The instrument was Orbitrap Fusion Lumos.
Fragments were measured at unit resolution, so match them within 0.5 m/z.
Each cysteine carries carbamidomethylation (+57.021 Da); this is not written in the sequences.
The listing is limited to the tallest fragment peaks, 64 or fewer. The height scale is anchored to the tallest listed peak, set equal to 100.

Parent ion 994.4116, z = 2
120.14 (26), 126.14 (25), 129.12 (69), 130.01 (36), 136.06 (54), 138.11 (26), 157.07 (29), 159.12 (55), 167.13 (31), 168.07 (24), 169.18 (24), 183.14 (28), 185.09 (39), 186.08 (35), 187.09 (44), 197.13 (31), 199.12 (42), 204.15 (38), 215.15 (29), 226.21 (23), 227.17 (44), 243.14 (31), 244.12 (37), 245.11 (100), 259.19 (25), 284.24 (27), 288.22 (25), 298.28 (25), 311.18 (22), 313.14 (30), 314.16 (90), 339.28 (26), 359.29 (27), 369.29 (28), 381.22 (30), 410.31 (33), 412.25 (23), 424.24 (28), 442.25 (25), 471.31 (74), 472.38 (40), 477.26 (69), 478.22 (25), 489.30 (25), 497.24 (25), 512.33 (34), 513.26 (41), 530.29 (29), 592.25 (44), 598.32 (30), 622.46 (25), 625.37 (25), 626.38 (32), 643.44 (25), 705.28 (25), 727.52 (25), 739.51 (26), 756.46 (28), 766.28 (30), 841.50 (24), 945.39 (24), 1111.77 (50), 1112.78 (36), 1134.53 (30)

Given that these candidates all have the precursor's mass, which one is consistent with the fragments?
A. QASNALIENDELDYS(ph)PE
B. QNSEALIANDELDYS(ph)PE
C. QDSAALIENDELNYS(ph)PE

Candidate B: QNSEALIANDELDYS(ph)PE.

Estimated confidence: confident, 99%
Peak assignments: 136.06 is immonium Y | 215.15 is a2+ | 226.21 is b2-NH3+ | 243.14 is b2+ | 245.11 is y2+ | 313.14 is b3-NH3+ | 314.16 is y3-H3PO4+ | 412.25 is y3+ | 442.25 is b4-NH3+ | 477.26 is y4-H3PO4+ | 478.22 is y4-H3PO4+ iso1 | 513.26 is b5-NH3+ | 530.29 is b5+ | 592.25 is y5-H3PO4+ | 625.37 is b6-H2O+ | 643.44 is b6+ | 705.28 is y6-H3PO4+ | 739.51 is b7-NH3+ | 756.46 is b7+ | 945.39 is parent-H3PO4++ | 1134.53 is y10-H3PO4+